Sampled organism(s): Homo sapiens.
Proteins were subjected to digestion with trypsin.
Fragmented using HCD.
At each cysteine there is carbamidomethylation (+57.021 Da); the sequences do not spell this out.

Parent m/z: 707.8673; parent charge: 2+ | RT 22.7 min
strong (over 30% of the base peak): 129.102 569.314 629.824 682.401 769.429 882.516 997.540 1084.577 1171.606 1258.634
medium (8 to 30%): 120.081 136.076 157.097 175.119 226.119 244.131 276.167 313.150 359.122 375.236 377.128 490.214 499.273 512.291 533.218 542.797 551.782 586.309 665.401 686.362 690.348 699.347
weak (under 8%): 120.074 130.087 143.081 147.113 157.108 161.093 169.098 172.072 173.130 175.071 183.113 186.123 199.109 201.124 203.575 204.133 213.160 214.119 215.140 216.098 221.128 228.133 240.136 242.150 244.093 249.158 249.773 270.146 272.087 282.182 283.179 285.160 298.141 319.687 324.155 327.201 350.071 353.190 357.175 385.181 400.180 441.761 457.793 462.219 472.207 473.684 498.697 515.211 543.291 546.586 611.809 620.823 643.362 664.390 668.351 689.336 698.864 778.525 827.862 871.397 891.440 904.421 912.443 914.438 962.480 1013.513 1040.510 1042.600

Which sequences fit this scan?
[Carbamyl]-ISSSDLSLGHVTR
Probability: 0.99

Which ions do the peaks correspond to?
a1: 129.102
b1: 157.097
y1-H2O: 157.108
internal LS-CO: 173.130
internal SS: 175.071
y1: 175.119
internal LS-H2O: 183.113
internal LS: 201.124
b2-H2O: 226.119
b2: 244.131
y2: 276.167
b3-H2O: 313.150
y3: 375.236
internal SSSD: 377.128
b4-H2O: 400.180
y8^2+: 441.761
y9^2+: 499.273
y4: 512.291
b5-H2O: 515.211
b5: 533.218
y10^2+: 542.797
y5: 569.314
y11^2+: 586.309
b12-H2O^2+: 611.809
b12^2+: 620.823
y12^2+: 629.824
y6-H2O: 664.390
y6: 682.401
p-H2O^2+: 698.864
p-NH3^2+: 699.347
y7: 769.429
y8: 882.516
y9: 997.540
b10: 1040.510
y10: 1084.577
y11: 1171.606
y12: 1258.634

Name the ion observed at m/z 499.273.
Ion: y9^2+. m/z: 499.273. Corresponds to the last 9 residues (DLSLGHVTR), charge 2+.

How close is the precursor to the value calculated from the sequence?
The theoretical value, m/z 707.8679, yields a relative error of -0.8 ppm.

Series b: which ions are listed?
b1, b2, b5, b10 and b12.